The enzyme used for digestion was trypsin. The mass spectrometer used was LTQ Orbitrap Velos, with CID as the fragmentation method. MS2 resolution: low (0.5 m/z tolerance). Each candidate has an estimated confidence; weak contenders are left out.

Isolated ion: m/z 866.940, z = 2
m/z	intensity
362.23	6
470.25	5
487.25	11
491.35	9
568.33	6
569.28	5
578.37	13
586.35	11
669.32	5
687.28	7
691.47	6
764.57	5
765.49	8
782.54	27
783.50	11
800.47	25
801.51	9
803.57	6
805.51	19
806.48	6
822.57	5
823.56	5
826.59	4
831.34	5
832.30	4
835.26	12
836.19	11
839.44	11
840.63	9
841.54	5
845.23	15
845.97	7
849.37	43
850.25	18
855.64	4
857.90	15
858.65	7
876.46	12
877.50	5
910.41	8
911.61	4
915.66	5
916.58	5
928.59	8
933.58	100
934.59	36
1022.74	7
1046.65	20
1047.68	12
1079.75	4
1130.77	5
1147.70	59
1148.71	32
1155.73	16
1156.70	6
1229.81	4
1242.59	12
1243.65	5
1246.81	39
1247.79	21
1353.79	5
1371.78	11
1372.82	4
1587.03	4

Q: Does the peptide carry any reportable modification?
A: None to report.

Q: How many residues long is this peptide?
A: It has 17 residues.

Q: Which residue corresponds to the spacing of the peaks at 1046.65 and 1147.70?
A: Here the gap is 101.05, a match for threonine (T) with its residue mass of 101.05.

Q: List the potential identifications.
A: DGTNVVTLGANLSESQK - almost certain, 99%

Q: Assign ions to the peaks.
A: y9 (933.58) | y11 (1147.70) | y12 (1246.81) | y9 M+1 (934.59) | y11 M+1 (1148.71) | b8-H2O (782.54) | b8 (800.47) | y12 M+1 (1247.79) | y10 (1046.65) | y7 (805.51) | b12 (1155.73) | prec-H2O²⁺ (857.90) | y5 (578.37) | y10 M+1 (1047.68) | y8 (876.46) | b13 (1242.59) | b5 (487.25) | b14 (1371.78) | b9-H2O (839.44) | b6 (586.35) | b8 M+1 (801.51) | y4 (491.35) | b10 (928.59) | b7 (687.28) | y7 M+1 (806.48) | y3 (362.23) | b12 M+1 (1156.70) | y6 (691.47) | b6-H2O (568.33) | b14-H2O (1353.79) | b13 M+1 (1243.65) | b5-NH3 (470.25) | b7-H2O (669.32) | y9-NH3 (916.58) | y8 M+1 (877.50) | y9-H2O (915.66) | y12-NH3 (1229.81) | b14 M+1 (1372.82)